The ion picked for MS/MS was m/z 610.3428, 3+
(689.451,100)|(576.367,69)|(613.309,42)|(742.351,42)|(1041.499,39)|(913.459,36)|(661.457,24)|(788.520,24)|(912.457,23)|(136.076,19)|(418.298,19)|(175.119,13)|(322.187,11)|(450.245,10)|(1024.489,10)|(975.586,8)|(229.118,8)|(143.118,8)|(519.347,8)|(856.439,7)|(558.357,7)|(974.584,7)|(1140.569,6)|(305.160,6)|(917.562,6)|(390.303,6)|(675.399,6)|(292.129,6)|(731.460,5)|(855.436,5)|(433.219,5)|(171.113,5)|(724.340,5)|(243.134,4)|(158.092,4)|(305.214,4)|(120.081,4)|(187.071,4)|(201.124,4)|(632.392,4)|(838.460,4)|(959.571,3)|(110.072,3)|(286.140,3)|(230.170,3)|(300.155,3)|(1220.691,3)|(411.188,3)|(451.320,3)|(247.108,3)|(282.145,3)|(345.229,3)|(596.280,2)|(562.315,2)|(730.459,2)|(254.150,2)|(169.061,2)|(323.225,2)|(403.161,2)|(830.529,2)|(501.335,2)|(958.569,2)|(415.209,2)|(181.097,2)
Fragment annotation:
- 175.12: y1 +R
- 322.19: y2 +F
- 450.25: y3 +Q
- 613.31: y4 +Y
- 742.35: y5 +E
- 855.44: y6 +L
- 912.46: y7 +G
- 1041.50: y8 +E
- 1140.57: y9 +V
- 418.30: b1 +(tmtpro)-I
- 519.35: b2 +T
- 576.37: b3 +G
- 689.45: b4 +L
- 788.52: b5 +V
- 917.56: b6 +E
- 974.58: b7 +G
- 158.09: y1-NH3
- 305.16: y2-NH3
- 433.22: y3-NH3
- 596.28: y4-NH3
- 724.34: y5-H2O
- 501.34: b2-H2O
- 558.36: b3-H2O
- 390.30: a1
- 661.46: a4
- 143.12: internal-GL-CO
- 169.06: internal-EG-H2O
- 171.11: internal-GL
- 187.07: internal-EG
- 201.12: internal-VE-CO
- 229.12: internal-VE
- 243.13: internal-LE
- 282.15: internal-EGL-H2O
- 286.14: internal-VEG
- 292.13: internal-YQ
- 300.16: internal-EGL
- 120.08: F immonium
- 136.08: Y immonium
- 305.21: tag ion
Top hit: (tmtpro)-ITGLVEGLEYQFR [99%]
Calculated mass: 1828.0055 Da; Mass error: +0.6 ppm; Explained intensity: 82%; From protein: Titin (TTN, A0A9F5I8Y1); Location: 28195-28207; Taxon: Python bivittatus

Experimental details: Sample species: Python bivittatus. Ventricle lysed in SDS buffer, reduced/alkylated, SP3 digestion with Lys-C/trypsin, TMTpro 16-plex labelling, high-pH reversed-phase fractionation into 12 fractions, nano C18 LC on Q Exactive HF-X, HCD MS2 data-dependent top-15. The digest was prepared with trypsin. Which instrument? Q Exactive HF-X. Fragment m/z values are singly charged equivalents where a charge could be assigned, and as recorded otherwise.